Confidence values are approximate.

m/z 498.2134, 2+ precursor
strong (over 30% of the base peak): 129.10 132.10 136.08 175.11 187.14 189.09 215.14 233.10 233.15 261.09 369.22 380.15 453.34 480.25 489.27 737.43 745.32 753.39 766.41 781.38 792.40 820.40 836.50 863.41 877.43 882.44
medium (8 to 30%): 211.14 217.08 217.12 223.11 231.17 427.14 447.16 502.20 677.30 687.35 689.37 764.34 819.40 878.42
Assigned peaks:
y(1): 132.10
y(2): 233.15
b(2): 261.09
b(4): 447.16
y(2)-H2O: 215.14
a(2): 233.10
ID: MEEGMGQTI
Estimated confidence: 99%
Mods: none
Theoretical neutral mass: 994.4100 Da
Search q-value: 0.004
Source protein: E3 ubiquitin-protein ligase ARIH1 (ARIH1, Q9Y4X5)
Residues: 221-229
Neutral mass: 994.412 Da
Stretches of unproven order: M1-E2, E3-G4, M5-Q7

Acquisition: Sample species: Homo sapiens. Sample conditions: material: primary tumor tissue (large intestine); clinical group: mucinous adenocarcinoma; extract: HLA class I peptides (W6/32 immunoprecipitation). Measurement was carried out with no protease digestion. Mass spectrometer: Orbitrap Ascend.